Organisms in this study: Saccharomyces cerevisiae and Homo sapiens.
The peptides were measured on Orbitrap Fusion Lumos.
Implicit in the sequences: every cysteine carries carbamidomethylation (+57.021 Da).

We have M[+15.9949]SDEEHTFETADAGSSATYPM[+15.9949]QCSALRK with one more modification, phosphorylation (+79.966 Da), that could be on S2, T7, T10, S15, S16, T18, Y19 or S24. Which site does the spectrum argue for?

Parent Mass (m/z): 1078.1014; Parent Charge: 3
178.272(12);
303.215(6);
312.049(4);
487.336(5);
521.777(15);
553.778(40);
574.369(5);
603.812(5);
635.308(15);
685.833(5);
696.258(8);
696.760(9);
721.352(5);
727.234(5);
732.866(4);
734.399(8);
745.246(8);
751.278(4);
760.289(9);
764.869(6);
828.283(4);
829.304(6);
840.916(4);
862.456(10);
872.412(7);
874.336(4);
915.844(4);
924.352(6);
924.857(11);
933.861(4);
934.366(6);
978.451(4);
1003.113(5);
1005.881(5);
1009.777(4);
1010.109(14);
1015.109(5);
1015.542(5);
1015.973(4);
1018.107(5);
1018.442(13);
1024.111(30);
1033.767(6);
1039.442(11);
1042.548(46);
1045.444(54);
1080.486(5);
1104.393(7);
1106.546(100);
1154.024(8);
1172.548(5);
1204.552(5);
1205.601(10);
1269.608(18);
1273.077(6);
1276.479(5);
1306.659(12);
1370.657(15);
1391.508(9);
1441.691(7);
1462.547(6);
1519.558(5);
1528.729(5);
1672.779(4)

So it is S2: M[+15.9949]S[+79.9663]DEEHTFETADAGSSATYPM[+15.9949]QCSALRK. Ion evidence (y22++ at 1204.552 and y23++ at 1273.077) fits S2, not T7. Fits S2, not T10: y21++ at 1154.024, y22++ at 1204.552 and y23++ at 1273.077. The evidence from y16++ at 872.412, y21++ at 1154.024 and y23++ at 1273.077 fits S2 and not S15.

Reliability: very high, 98%
Fragment matches: y2 (303.215), y4 (487.336), y5 (574.369), y6 (734.399), y7 (862.456), y9 (1106.546), y9++ (553.778), y10 (1269.608), y10++ (635.308), y11 (1370.657), y11++ (685.833), y12 (1441.691), y12++ (721.352), y13 (1528.729), y13++ (764.869), y15 (1672.779), y16++ (872.412), y19++ (1015.973), y20++ (1080.486), y21++ (1154.024), y22++ (1204.552), y23++ (1273.077), b12++ (745.246), y9-CH4SO (1042.548), y9-CH4SO++ (521.777), y10-CH4SO (1205.601), y11-CH4SO (1306.659), y13-CH4SO++ (732.866), y22-CH4SO++ (1172.548), b6-H3PO4 (727.234), b7-H3PO4 (828.283), b9-H3PO4 (1104.393), b11-H3PO4 (1276.479), b12-H3PO4 (1391.508), b12-H3PO4++ (696.258), b13-H3PO4 (1462.547), b14-H3PO4 (1519.558), b14-H3PO4++ (760.289), precursor-H3PO4+++ (1045.444), b12-H3PO4++ isotope (696.760)